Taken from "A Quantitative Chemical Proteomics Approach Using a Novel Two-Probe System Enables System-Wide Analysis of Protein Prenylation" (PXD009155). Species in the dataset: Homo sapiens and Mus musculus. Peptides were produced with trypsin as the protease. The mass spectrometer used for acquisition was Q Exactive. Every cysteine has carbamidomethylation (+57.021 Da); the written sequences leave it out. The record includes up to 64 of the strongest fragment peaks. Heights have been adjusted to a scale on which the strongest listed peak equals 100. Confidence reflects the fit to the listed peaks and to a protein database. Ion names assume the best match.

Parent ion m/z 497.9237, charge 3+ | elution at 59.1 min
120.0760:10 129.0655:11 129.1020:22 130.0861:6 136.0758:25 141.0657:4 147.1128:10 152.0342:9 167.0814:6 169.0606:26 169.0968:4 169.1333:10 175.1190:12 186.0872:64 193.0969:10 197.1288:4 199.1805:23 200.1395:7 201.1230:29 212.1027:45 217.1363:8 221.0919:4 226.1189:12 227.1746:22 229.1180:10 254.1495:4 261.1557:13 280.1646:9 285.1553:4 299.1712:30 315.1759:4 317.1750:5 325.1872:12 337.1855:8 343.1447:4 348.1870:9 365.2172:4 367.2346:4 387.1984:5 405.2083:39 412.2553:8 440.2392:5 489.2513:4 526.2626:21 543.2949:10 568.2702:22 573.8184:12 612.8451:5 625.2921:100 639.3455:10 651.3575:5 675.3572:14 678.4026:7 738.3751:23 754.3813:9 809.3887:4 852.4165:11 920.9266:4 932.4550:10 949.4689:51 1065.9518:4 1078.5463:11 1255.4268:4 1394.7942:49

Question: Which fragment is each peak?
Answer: 147.1128 y1, 261.1557 y2, 348.1870 y3, 405.2083 y4, 568.2702 y5, 625.2921 y6, 738.3751 y7, 852.4165 y8, 949.4689 y9, 186.0872 b2, 299.1712 b3, 412.2553 b4, 543.2949 b5, 754.3813 b7, 129.1020 y1-H2O, 130.0861 y1-NH3, 387.1984 y4-H2O, 932.4550 y9-NH3, 169.0606 b2-NH3, 526.2626 b5-NH3, 193.0969 GY-CO internal, 199.1805 IL-CO internal, 212.1027 PN internal, 221.0919 GY internal, 227.1746 IL internal, 285.1553 NIG internal, 325.1872 PNI internal, 343.1447 MPN internal, 136.0758 Y immonium

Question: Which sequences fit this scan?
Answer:
- GQILMPNIGYGSNK, probability 0.99

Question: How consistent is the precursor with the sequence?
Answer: From the calculated m/z, 497.9257, an error of -3.9 ppm follows.

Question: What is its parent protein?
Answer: Large ribosomal subunit protein eL32 (RPL32, P62910, Homo sapiens), residues 51 to 64; it is shared, with other genes numbering 1.

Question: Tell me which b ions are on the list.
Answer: b2, b3, b4, b5 and b7.